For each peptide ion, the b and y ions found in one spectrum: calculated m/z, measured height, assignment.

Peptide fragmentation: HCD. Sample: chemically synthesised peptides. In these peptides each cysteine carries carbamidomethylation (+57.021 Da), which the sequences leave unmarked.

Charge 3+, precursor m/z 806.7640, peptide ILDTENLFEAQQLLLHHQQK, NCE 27
227.175; 30 [b2] / 275.171; 2 [y2] /
342.202; 12 [b3] / 403.230; 3 [y3] /
443.250; 3 [b4] / 540.289; 8 [y4] /
572.293; 2 [b5] / 636.862; 1 [y10++] /
672.381; 5 [y11++] / 677.348; 10 [y5] /
686.336; 3 [b6] / 736.902; 9 [y12++] /
790.432; 6 [y6] / 799.420; 2 [b7] /
810.436; 32 [y13++] / 866.978; 12 [y14++] /
903.516; 5 [y7] / 924.000; 24 [y15++] /
988.521; 16 [y16++] / 1016.600; 3 [y8] /
1039.045; 25 [y17++] / 1096.558; 100 [y18++] /
1153.100; 20 [y19++] / 1272.717; 2 [y10] /
1343.754; 2 [y11] / 1472.797; 2 [y12]

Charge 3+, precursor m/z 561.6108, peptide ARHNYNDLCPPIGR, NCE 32
175.119; 4 [y1] / 221.642; 2 [y4++] /
228.146; 3 [b2] / 232.140; 1 [y2] /
240.127; 3 [b4++] / 270.169; 24 [y5++] /
321.659; 5 [b5++] / 350.184; 4 [y6++] /
365.204; 5 [b3] / 378.680; 9 [b6++] /
436.194; 86 [b7++] / 442.277; 25 [y4] /
479.247; 11 [b4] / 492.736; 11 [b8++] /
539.330; 100 [y5] / 572.751; 4 [b9++] /
642.311; 4 [b5] / 699.361; 34 [y6] /
756.354; 3 [b6] / 812.445; 7 [y7] /
871.381; 34 [b7] / 927.472; 4 [y8] /
984.465; 20 [b8] / 1041.515; 3 [y9] /
1144.495; 5 [b9]

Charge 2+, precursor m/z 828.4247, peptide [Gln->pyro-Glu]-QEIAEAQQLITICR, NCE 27
175.119; 15 [y1] / 335.150; 37 [y2] /
354.166; 35 [b3] / 425.203; 35 [b4] /
448.234; 18 [y3] / 516.287; 3 [y8++] /
549.281; 100 [y4] / 554.246; 25 [b5] /
625.283; 21 [b6] / 651.845; 4 [y11++] /
662.365; 37 [y5] / 708.387; 4 [y12++] /
753.341; 7 [b7] / 775.449; 24 [y6] /
881.400; 18 [b8] / 903.508; 34 [y7] /
994.484; 26 [b9] / 1031.567; 28 [y8] /
1102.604; 38 [y9] / 1231.646; 16 [y10] /
1302.683; 4 [y11]

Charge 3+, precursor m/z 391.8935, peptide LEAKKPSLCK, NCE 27
147.113; 8 [y1] / 243.134; 27 [b2] /
302.660; 16 [y5++] / 307.143; 15 [y2] /
314.171; 2 [b3] / 366.707; 8 [y6++] /
420.228; 5 [y3] / 430.755; 15 [y7++] /
466.273; 100 [y8++] / 507.260; 11 [y4] /
530.795; 70 [y9++] / 570.361; 2 [b5] /
604.312; 79 [y5] / 732.407; 25 [y6] /
754.446; 2 [b7] / 860.502; 3 [y7]

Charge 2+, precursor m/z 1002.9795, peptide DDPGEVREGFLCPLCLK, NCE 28
147.113; 1 [y1] / 260.197; 2 [y2] /
420.228; 3 [y3] / 630.364; 4 [y5] /
746.394; 3 [y12++] / 790.395; 2 [y6] /
873.385; 1 [b15++] / 887.953; 100 [y15++] /
945.466; 9 [y16++] / 1375.595; 2 [b12]

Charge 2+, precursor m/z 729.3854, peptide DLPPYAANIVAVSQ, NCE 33
147.076; 52 [y1] / 229.118; 7 [b2] /
234.108; 100 [y2] / 326.171; 3 [b3] /
333.177; 5 [y3] / 404.214; 3 [y4] /
503.282; 1 [y5] / 586.287; 2 [b5] /
657.324; 2 [b6] / 842.404; 4 [b8] /
955.488; 4 [b9] / 1054.557; 2 [b10] /
1125.594; 2 [b11] / 1224.662; 1 [b12]

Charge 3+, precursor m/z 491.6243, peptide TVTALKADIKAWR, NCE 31
175.119; 14 [y1] / 201.123; 23 [b2] /
280.669; 5 [y4++] / 302.171; 3 [b3] /
337.211; 22 [y5++] / 361.198; 6 [y2] /
373.208; 1 [b4] / 394.724; 1 [y6++] /
430.243; 3 [y7++] / 432.235; 25 [y3] /
486.292; 5 [b5] / 494.290; 24 [y8++] /
550.832; 23 [y9++] / 560.330; 14 [y4] /
586.351; 18 [y10++] / 636.875; 100 [y11++] /
673.414; 9 [y5] / 685.424; 2 [b7] /
686.409; 6 [y12++] / 788.441; 9 [y6] /
800.451; 7 [b8] / 859.478; 24 [y7] /
987.573; 8 [y8] / 1100.657; 2 [y9]

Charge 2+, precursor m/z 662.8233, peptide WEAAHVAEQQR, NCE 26
175.119; 13 [y1] / 303.178; 11 [y2] /
316.129; 28 [b2] / 387.166; 36 [b3] /
431.236; 20 [y3] / 434.225; 48 [y7++] /
458.203; 25 [b4] / 469.744; 18 [y8++] /
505.262; 89 [y9++] / 560.279; 8 [y4] /
569.784; 28 [y10++] / 595.262; 36 [b5] /
631.316; 100 [y5] / 694.331; 46 [b6] /
730.384; 77 [y6] / 765.368; 15 [b7] /
867.443; 69 [y7] / 894.410; 8 [b8] /
938.480; 34 [y8] / 1009.517; 39 [y9] /
1150.528; 7 [b10]

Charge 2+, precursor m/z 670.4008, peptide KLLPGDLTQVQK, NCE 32
147.113; 6 [y1] / 242.186; 9 [b2] /
275.171; 7 [y2] / 355.270; 43 [b3] /
374.240; 6 [y3] / 493.269; 27 [y9++] /
502.298; 6 [y4] / 549.811; 11 [y10++] /
603.346; 8 [y5] / 624.372; 3 [b6] /
716.430; 9 [y6] / 737.456; 2 [b7] /
831.457; 3 [y7] / 838.503; 3 [b8] /
888.479; 10 [y8] / 966.562; 6 [b9] /
985.531; 100 [y9] / 1065.630; 5 [b10] /
1098.615; 16 [y10] / 1193.689; 2 [b11] /
1211.699; 6 [y11]

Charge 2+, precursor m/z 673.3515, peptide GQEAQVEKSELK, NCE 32
147.113; 52 [y1] / 186.087; 100 [b2] /
260.197; 25 [y2] / 315.130; 36 [b3] /
386.167; 15 [b4] / 476.271; 23 [y4] /
604.366; 20 [y5] / 733.409; 38 [y6] /
832.477; 39 [y7] / 960.536; 27 [y8] /
1031.573; 45 [y9] / 1086.506; 15 [b10] /
1160.616; 31 [y10]

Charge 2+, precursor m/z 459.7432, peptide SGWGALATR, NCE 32
145.061; 5 [b2] / 175.119; 13 [y1] /
276.167; 9 [y2] / 331.140; 5 [b3] /
347.204; 13 [y3] / 387.716; 2 [y7++] /
388.162; 6 [b4] / 460.288; 30 [y4] /
531.325; 20 [y5] / 588.346; 100 [y6] /
643.320; 2 [b7] / 774.426; 7 [y7] /
831.447; 3 [y8]

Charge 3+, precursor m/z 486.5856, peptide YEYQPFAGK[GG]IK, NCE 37
147.113; 9 [y1] / 251.671; 2 [y3++] /
260.197; 20 [y2] / 293.113; 100 [b2] /
437.761; 4 [y7++] / 456.177; 23 [b3] /
502.335; 16 [y3] / 559.356; 42 [y4] /
584.235; 17 [b4] / 630.393; 59 [y5] /
681.288; 5 [b5] / 777.462; 10 [y6] /
874.515; 9 [y7]

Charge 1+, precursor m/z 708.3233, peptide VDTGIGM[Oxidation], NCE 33
166.053; 26 [y1] / 215.103; 16 [b2] /
223.075; 100 [y2] / 316.150; 9 [b3] /
336.159; 20 [y3] / 373.172; 44 [b4] /
393.180; 10 [y4] / 486.256; 13 [b5] /
494.228; 18 [y5] / 543.277; 4 [b6] /
609.255; 2 [y6]